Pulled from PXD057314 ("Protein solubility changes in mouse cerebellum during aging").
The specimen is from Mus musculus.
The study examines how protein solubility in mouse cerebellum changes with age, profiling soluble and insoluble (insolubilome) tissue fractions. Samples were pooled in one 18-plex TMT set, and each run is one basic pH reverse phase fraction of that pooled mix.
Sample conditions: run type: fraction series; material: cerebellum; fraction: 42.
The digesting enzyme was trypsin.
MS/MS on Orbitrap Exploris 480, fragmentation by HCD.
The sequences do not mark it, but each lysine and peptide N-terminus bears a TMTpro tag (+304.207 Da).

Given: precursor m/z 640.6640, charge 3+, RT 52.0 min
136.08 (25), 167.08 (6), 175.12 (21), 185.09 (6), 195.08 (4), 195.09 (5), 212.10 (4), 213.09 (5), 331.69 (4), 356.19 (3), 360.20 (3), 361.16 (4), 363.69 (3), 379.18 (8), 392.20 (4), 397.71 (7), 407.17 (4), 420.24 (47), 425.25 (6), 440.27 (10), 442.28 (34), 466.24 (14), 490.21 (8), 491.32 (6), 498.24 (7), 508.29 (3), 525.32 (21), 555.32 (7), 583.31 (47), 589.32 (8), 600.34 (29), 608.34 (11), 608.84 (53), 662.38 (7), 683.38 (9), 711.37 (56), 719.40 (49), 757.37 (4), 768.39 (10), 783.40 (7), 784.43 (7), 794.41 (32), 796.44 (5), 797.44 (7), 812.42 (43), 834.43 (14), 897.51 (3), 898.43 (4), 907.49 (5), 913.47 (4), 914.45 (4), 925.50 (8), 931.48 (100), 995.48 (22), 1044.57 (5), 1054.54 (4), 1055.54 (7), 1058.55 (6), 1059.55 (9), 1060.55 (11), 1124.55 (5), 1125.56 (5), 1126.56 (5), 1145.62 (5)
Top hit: DYQTLPDGHM(+15.99)PAVR
Match confidence: firm, 99%
Close rivals: none close
Elemental formula: C77[13C]7H131N21[15N]2O26S; Calculated mass: 1918.9532 Da; Mass error: +8.8 ppm; Matched intensity: 72%; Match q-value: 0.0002; From protein: Actin-binding LIM protein 1 (Ablim1, Q8K4G5); Residues: 770-783
Peak labels: {"y1": 175.12, "y4": 442.28, "y5": 589.32, "y6 2+": 363.69, "y7": 783.40, "y7 2+": 392.20, "y8": 898.43, "y9": 995.48, "y9 2+": 498.24, "b1": 420.24, "b2": 583.31, "b3": 711.37, "b4": 812.42, "b5": 925.50, "y4-NH3": 425.25, "y5-CH4SO": 525.32, "y6-CH4SO": 662.38, "y6-CH4SO 2+": 331.69, "y7-CH4SO": 719.40, "y7-CH4SO 2+": 360.20, "y8-CH4SO": 834.43, "y9-CH4SO": 931.48, "y9-CH4SO 2+": 466.24, "y10-CH4SO": 1044.57, "y11-CH4SO": 1145.62, "b4-H2O": 794.41, "b5-H2O": 907.49, "a2": 555.32, "a3": 683.38, "a5": 897.51, "PD-CO internal": 185.09, "GH internal": 195.09, "PD internal": 213.09, "PDGH internal": 407.17, "imm. Y": 136.08}